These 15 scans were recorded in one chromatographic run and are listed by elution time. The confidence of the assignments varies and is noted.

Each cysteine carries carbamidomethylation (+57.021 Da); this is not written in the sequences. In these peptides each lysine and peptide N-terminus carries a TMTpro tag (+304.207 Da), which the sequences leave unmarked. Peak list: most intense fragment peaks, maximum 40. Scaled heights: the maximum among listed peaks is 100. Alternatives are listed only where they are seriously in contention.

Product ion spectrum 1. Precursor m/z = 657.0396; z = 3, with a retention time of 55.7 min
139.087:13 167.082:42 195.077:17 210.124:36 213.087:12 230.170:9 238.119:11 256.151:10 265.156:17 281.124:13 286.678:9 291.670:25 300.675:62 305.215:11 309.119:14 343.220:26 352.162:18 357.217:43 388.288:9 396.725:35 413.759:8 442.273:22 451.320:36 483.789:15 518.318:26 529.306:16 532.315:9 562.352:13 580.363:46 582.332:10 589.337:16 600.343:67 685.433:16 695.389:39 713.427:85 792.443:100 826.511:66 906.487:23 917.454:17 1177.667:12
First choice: HSAILAS[-18.0106]PNPDEK
Confidence: highly likely, 90%
Not ruled out: none found
Precursor mass error: +2.2 ppm
Explained intensity: 85%
Protein: Syntaxin-1A (Stx1a, O35526)
Order taken from the database: A6-S7
Labelled peaks:
ion	m/z
y1	451.320
y2	580.363
y3	695.389
y4	792.443
y4(2+)	396.725
y5	906.487
b1	442.273
b2	529.306
b2(2+)	265.156
b3	600.343
b3(2+)	300.675
b4	713.427
b4(2+)	357.217
b5	826.511
b5(2+)	413.759
b7(2+)	483.789
b8(2+)	532.315
b9	1177.667
b9(2+)	589.337
y2-H2O	562.352
b2-H2O(2+)	256.151
b3-H2O	582.332
b3-H2O(2+)	291.670
a4	685.433
int. S[-18.0106]P-CO	139.087
int. S[-18.0106]P	167.082
int. PD	213.087
int. AS[-18.0106]P	238.119
int. S[-18.0106]PN	281.124
int. AS[-18.0106]PN	352.162
intact tag	305.215

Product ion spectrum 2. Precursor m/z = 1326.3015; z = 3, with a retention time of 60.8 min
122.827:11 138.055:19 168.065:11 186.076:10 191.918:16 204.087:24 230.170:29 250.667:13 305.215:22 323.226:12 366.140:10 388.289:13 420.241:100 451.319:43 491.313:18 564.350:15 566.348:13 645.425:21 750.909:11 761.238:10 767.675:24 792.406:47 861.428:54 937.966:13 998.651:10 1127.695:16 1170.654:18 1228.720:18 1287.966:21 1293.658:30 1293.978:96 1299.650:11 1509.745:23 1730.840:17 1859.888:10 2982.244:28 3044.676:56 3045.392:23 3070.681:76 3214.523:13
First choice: N[+0.9840]GS[+79.9663]LDSPGKQDAEDEEDEEDEKDK
Confidence: highly likely, 90%
Not ruled out: none found
Precursor mass error: +2.2 ppm
Explained intensity: 37%
Protein: Nuclear migration protein nudC (Nudc, O35685)
Order taken from the database: G2-S6, P7-A12, E13-D17, E18-D20
Labelled peaks:
ion	m/z
y1	451.319
y2	566.348
y3	998.651
y4	1127.695
y4(2+)	564.350
y7(2+)	750.909
y18(2+)	1509.745
b1	420.241
b12	1859.888
y3-NH3(2+)	491.313
b6-H3PO4	861.428
int. DEKD	792.406
intact tag	305.215

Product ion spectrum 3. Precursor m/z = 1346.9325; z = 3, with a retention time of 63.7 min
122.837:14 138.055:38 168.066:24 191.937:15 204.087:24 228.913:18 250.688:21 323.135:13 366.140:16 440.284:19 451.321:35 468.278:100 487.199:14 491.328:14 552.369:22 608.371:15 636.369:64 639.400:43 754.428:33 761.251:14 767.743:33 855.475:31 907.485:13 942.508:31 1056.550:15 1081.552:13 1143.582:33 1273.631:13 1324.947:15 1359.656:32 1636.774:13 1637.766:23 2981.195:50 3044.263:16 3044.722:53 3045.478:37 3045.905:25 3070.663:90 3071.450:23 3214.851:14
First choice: YPAPSSSSSSSSSSSSSS[+79.9663]PSSVNYSESNSTDSTK as its M+1 isotope
Confidence: less likely, 20%
Not ruled out: YPAPSSSSSS[+79.9663]SSSSSSSSPSSVNYSESNSTDSTK as its M+1 isotope (less likely, 5%); YPAPSSSSS[+79.9663]SSSSSSSSSPSSVNYSESNSTDSTK as its M+1 isotope (less likely, 5%); YPAPSSSSSSS[+79.9663]SSSSSSSPSSVNYSESNSTDSTK as its M+1 isotope (less likely, 5%)
Labelled peaks under the best match:
ion	m/z
y1	451.321
y2	552.369
y3	639.400
y4	754.428
y5	855.475
y6	942.508
y7	1056.550
y8	1143.582
y10	1359.656
y12	1636.774
y27	3044.263
b1	468.278
b3	636.369
b6	907.485
b8	1081.552
a1	440.284
a3	608.371
y12 13C	1637.766

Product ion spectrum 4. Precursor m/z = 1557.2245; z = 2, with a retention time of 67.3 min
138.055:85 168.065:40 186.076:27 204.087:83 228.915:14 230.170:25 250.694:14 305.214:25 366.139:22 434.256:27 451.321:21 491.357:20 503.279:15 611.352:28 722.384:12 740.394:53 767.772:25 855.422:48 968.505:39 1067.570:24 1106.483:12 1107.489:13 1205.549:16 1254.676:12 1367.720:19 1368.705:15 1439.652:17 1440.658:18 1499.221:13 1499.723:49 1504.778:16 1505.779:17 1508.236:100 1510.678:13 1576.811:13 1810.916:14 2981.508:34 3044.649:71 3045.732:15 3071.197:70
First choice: ES[+79.9663]NSNQCVYAAHNSVVIDECK as its M+1 isotope
Confidence: about even, 50%
Not ruled out: ESNS[+79.9663]NQCVYAAHNSVVIDECK as its M+1 isotope (less likely, 25%); ES[+79.9663]NSNQCVYAAHN[+0.9840]SVVIDECK (less likely, 25%)
Labelled peaks under the best match:
ion	m/z
y1	451.321
y2	611.352
y3	740.394
y4	855.422
y5	968.505
y6	1067.570
y9	1367.720
y10	1504.778
b1	434.256
y3-H2O	722.384
b2-H3PO4	503.279
b7-H3PO4	1106.483
b8-H3PO4	1205.549
b10-H3PO4	1439.652
intact tag	305.214
b7-H3PO4 13C	1107.489
b10-H3PO4 13C	1440.658
y10 13C	1505.779

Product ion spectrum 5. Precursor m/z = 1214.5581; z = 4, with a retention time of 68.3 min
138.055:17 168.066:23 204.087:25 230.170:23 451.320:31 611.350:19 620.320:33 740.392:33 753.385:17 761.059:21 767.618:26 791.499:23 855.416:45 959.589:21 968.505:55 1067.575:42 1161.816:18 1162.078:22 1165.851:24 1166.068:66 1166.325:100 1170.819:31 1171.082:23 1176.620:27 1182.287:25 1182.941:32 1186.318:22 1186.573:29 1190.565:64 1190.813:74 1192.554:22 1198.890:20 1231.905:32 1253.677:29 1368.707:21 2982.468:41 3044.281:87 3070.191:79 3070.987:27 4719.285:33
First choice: TQSIYDDKNHRES[+79.9663]NS[+79.9663]NQCVYAAHN[+0.9840]SVVIDECK
Confidence: about even, 40%
Not ruled out: T[+79.9663]QS[+79.9663]IYDDKNHRESNSNQCVYAAHNSVVIDECK as its M+1 isotope (less likely, 10%); T[+79.9663]QSIYDDKNHRESNS[+79.9663]NQCVYAAHNSVVIDECK as its M+1 isotope (less likely, 10%); T[+79.9663]QSIYDDKNHRES[+79.9663]NSNQCVYAAHNSVVIDECK as its M+1 isotope (less likely, 10%)
Labelled peaks under the best match:
ion	m/z
y1	451.320
y2	611.350
y3	740.392
y4	855.416
y5	968.505
y6	1067.575
y8	1253.677
y9	1368.707
y10(2+)	753.385

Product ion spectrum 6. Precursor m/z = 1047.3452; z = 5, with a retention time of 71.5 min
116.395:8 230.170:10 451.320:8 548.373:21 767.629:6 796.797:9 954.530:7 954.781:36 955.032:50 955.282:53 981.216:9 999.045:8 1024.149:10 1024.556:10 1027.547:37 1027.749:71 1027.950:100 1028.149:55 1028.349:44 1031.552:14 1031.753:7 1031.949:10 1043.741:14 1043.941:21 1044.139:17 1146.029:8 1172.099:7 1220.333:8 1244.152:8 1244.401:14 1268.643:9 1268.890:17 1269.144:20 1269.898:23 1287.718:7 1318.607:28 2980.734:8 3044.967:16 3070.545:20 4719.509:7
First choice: AEGAGT[+79.9663]EEEGTPKESEPQAAADATEVKESTEEKPK as its M+1 isotope
Confidence: less likely, 35%
Not ruled out: AEGAGTEEEGT[+79.9663]PKESEPQAAADATEVKESTEEKPK as its M+1 isotope (less likely, 20%)
Labelled peaks under the best match:
ion	m/z
y1	451.320
y2	548.373
y10(2+)	1044.139
y13(3+)	796.797
y15(2+)	1287.718
y19(3+)	981.216
b16(2+)	1146.029
b11-H3PO4	1318.607
precursor-H3PO4(5+)	1027.547
precursor-NH3(5+)	1043.741
precursor-H3PO4(5+) 13C	1027.749
precursor-H3PO4(5+) 13C2	1027.950
precursor-H3PO4(5+) 13C3	1028.149
precursor-NH3(5+) 13C	1043.941

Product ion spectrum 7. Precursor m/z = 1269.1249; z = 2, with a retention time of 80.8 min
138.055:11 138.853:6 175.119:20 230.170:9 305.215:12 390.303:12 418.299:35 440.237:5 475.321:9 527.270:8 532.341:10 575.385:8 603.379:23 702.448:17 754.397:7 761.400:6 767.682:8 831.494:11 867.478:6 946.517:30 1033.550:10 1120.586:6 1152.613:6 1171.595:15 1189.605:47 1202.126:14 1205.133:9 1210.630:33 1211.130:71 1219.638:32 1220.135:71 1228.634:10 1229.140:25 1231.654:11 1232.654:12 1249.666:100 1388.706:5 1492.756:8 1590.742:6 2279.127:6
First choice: LGGAVEDSSS[+79.9663]PPSTLNLSGAHR as its M+1 isotope
Confidence: almost certain, 99%
Not ruled out: none found
Explained intensity: 70%
Protein: Caytaxin (Atcay, Q8BHE3)
Order taken from the database: P12-T14, N16-L17, G19-H21
Labelled peaks:
ion	m/z
y1	175.119
y4	440.237
y5	527.270
y7	754.397
y8	867.478
y11	1152.613
y12	1249.666
y15	1590.742
b1	418.299
b2	475.321
b3	532.341
b4	603.379
b5	702.448
b6	831.494
b7	946.517
b8	1033.550
b9	1120.586
y12-H2O	1231.654
y15-H3PO4	1492.756
b10-H3PO4	1189.605
a1	390.303
a4	575.385
precursor-H3PO4(2+)	1219.638
intact tag	305.215
precursor-H3PO4(2+) 13C	1220.135
y12-H2O 13C	1232.654

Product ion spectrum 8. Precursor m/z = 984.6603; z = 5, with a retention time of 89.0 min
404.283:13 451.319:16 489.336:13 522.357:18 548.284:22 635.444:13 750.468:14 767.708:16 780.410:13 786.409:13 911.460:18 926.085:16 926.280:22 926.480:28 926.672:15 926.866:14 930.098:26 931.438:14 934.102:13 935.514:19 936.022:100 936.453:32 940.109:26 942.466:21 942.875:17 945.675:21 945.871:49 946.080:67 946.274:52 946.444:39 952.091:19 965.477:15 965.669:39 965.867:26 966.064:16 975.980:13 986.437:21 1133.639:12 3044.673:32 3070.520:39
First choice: none found

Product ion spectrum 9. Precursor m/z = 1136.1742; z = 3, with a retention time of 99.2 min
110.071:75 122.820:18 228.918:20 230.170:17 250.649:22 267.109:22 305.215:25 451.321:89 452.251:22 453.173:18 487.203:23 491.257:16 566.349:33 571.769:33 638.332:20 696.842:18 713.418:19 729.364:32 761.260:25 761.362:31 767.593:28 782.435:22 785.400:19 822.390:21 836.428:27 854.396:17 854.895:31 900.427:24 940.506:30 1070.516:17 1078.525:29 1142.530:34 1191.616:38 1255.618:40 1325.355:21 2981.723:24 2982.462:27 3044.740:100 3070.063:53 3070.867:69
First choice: M[+15.9949]WFDNQIHEADTTEDQSGTS[+79.9663]FDK
Confidence: highly likely, 90%
Not ruled out: none found
Precursor mass error: +0.4 ppm
Explained intensity: 53%
Protein: Sodium/potassium-transporting ATPase subunit alpha-3 (Atp1a3, Q6PIC6)
Cleavage: one end was not made by the enzyme
Order taken from the database: N5-Q6, A10-D11, T12-S20
Labelled peaks:
ion	m/z
y1	451.321
y2	566.349
y3	713.418
b1	452.251
b2	638.332
b3	785.400
b4	900.427
b6	1142.530
b7	1255.618
b8(2+)	696.842
b9(2+)	761.362
b11(2+)	854.396
y4-H3PO4	782.435
y6-H3PO4	940.506
b4-CH4SO	836.428
b6-CH4SO	1078.525
b7-CH4SO	1191.616
int. HEAD	453.173
imm(H)	110.071
intact tag	305.215
b11(2+) 13C	854.895

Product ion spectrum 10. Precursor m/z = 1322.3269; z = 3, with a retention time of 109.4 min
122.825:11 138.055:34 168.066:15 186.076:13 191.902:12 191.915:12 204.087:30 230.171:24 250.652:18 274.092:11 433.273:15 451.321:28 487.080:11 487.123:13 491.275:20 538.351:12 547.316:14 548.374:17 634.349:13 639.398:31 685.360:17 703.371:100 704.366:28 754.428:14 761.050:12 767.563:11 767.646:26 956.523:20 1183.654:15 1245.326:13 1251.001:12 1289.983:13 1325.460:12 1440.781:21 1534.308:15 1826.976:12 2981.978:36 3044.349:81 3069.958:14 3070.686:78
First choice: QNSS[+79.9663]PPSS[+79.9663]LNKNNSAIDSGINLTTDTSK as its M+2 isotope
Confidence: less likely, 30%
Not ruled out: QNSS[+79.9663]PPS[+79.9663]SLNKNNSAIDSGINLTTDTSK as its M+2 isotope (less likely, 30%); QNSS[+79.9663]PPSSLNKNNS[+79.9663]AIDSGINLTTDTSK as its M+2 isotope (less likely, 10%); QNSS[+79.9663]PPS[+79.9663]SLNKNN[+0.9840]SAIDSGINLTTDTSK as its M+1 isotope (less likely, 5%)
Labelled peaks under the best match:
ion	m/z
y1	451.321
y2	538.351
y3	639.398
y4	754.428
y6	956.523
y8	1183.654
y11	1440.781
y15	1826.976
b1	433.273
b2	547.316
b3	634.349
b4-H3PO4	703.371

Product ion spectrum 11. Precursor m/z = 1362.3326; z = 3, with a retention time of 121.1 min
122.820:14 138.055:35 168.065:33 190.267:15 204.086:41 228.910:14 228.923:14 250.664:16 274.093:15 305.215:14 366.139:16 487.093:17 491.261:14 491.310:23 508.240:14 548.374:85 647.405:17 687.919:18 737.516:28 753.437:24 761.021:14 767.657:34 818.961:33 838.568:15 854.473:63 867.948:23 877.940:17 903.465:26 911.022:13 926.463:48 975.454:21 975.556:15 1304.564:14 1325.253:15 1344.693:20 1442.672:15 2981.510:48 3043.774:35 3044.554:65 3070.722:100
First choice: KTPQS[+79.9663]LEMMAIESPPPSEPAAAECQS[+79.9663]PK as its M+1 isotope
Confidence: highly likely, 85%
Not ruled out: KT[+79.9663]PQSLEMMAIESPPPSEPAAAECQS[+79.9663]PK as its M+1 isotope (less likely, 5%)
Explained intensity: 43%
Protein: Caskin-1 (Caskin1, Q6P9K8)
Order taken from the database: P3-M9, I11-S13, P14-E18, P19-S26, P27-K28
Labelled peaks under the best match:
ion	m/z
y2	548.374
y10	1442.672
y15(2+)	975.454
b1	737.516
b2	838.568
b9(2+)	867.948
b10(2+)	903.465
y10-H3PO4	1344.693
y14-H3PO4(2+)	877.940
y15-H3PO4(2+)	926.463
b7-H3PO4(2+)	687.919
b8-H3PO4(2+)	753.437
b9-H3PO4(2+)	818.961
b10-H3PO4(2+)	854.473
b11-H3PO4(2+)	911.022
int. PPPSE	508.240
intact tag	305.215

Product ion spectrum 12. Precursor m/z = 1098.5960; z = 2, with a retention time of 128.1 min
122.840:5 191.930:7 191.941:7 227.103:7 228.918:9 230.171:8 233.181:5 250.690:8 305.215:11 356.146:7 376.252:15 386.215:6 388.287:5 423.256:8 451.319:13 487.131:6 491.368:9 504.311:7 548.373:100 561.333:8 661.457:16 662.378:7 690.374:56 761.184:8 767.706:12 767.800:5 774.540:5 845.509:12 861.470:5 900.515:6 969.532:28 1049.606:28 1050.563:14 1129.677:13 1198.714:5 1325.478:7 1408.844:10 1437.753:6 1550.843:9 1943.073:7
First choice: AGAGEPLS[+79.9663]PEELLPK
Confidence: almost certain, 99%
Not ruled out: none found
Precursor mass error: +1.8 ppm
Explained intensity: 69%
Protein: Mitochondrial import receptor subunit TOM22 homolog (Tomm22, Q9CPQ3)
Cleavage: one end was not made by the enzyme
Order taken from the database: G2-A3, P6-L7, P9-E11
Labelled peaks:
ion	m/z
y1	451.319
y2	548.373
y3	661.457
y4	774.540
y7	1129.677
b1	376.252
b3	504.311
b4	561.333
b5	690.374
b7	900.515
y10-H3PO4	1408.844
b8-H3PO4	969.532
b12-H3PO4	1437.753
b13-H3PO4	1550.843
a5	662.378
precursor-H3PO4(2+)	1049.606
int. EP	227.103
int. PEE	356.146
intact tag	305.215

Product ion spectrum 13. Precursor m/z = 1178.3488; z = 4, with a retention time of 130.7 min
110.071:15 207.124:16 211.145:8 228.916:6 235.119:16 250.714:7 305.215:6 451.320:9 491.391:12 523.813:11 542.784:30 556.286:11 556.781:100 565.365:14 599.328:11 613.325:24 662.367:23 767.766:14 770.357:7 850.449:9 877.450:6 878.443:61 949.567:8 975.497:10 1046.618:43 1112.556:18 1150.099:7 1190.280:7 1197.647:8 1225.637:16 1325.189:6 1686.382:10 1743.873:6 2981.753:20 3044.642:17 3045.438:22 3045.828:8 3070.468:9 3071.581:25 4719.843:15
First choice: IEDSQ[+0.9840]PHIPLIDDT[+79.9663]DLEEDAALKQNSSPPSSLNK
Confidence: highly likely, 90%
Not ruled out: none found
Precursor mass error: -2.6 ppm
Explained intensity: 62%
Protein: Plasma membrane calcium-transporting ATPase 2 (Atp2b2, Q9R0K7)
Order taken from the database: I1-D3, S4-Q5, P9-S27, P29-L32
Labelled peaks:
ion	m/z
y1	451.320
y2	565.365
y6	949.567
y7	1046.618
y7(2+)	523.813
b3	662.367
b5	878.443
b6	975.497
b7	1112.556
b7(2+)	556.781
b8	1225.637
b8(2+)	613.325
a5	850.449
a8	1197.647
int. PH-CO	207.124
int. IP	211.145
int. PH	235.119
imm(H)	110.071
intact tag	305.215

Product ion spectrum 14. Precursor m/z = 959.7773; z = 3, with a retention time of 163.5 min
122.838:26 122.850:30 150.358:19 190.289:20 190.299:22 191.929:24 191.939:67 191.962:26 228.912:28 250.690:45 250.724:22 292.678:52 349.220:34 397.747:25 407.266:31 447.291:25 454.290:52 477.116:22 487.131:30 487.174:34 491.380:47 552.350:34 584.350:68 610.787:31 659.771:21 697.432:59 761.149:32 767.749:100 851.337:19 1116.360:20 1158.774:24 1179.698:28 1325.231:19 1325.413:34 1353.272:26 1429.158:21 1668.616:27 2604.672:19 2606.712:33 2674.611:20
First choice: AAHLPLLT[+79.9663]IEPPSDS[+79.9663]SVDLS[+79.9663]DR
Confidence: less likely, 15%
Not ruled out: AAHLPLLT[+79.9663]IEPPSDS[+79.9663]S[+79.9663]VDLSDR (less likely, 15%); AAHLPLLT[+79.9663]IEPPS[+79.9663]DS[+79.9663]SVDLSDR (less likely, 10%); AAHLPLLT[+79.9663]IEPPS[+79.9663]DSSVDLS[+79.9663]DR (less likely, 10%)
Labelled peaks under the best match:
ion	m/z
b2	447.291
b3	584.350
b3(2+)	292.678
b4	697.432
b4(2+)	349.220
b5(2+)	397.747
b6(2+)	454.290
b8-H3PO4(2+)	552.350

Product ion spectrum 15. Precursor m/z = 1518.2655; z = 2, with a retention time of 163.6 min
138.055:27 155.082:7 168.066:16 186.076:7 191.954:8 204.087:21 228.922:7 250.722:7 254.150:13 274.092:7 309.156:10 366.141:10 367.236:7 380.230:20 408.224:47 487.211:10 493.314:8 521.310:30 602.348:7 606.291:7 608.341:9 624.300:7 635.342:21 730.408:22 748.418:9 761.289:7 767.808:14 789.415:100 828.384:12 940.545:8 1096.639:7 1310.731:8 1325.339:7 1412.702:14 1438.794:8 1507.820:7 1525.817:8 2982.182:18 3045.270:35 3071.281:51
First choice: S[+79.9663]LDGAPIGVVDQSPPGEGSVPGPGVISY
Confidence: highly likely, 85%
Not ruled out: none found
Precursor mass error: +10.0 ppm
Explained intensity: 50%
Protein: Band 4.1-like protein 2 (Epb41l2, O70318)
Cleavage: one end was not made by the enzyme
Order taken from the database: S1-A5, P6-S13, P14-V20, P21-G22, P23-Y28
Labelled peaks:
ion	m/z
y6	635.342
y8	789.415
y15	1412.702
b5	828.384
b3-H3PO4	602.348
b5-H3PO4	730.408
b7-H3PO4	940.545
b9-H3PO4	1096.639
b11-H3PO4	1310.731
b12-H3PO4	1438.794
b13-H3PO4	1525.817
int. VPG	254.150
int. PGPG	309.156
int. PIGV	367.236
int. PGPGV	408.224
int. PGPGVI	521.310

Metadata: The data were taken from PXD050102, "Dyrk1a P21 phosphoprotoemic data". Sample from Mus musculus. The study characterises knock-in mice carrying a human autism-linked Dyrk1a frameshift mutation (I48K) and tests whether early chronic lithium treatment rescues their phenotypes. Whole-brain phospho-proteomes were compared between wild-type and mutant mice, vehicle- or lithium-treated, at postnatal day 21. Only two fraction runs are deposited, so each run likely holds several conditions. Conditions of this sample: material: whole brain; time: postnatal day 21; extract: phosphopeptide immunoaffinity enrichment. Digestion of the proteins employed trypsin. Fragmentation: HCD; instrument: Orbitrap Fusion.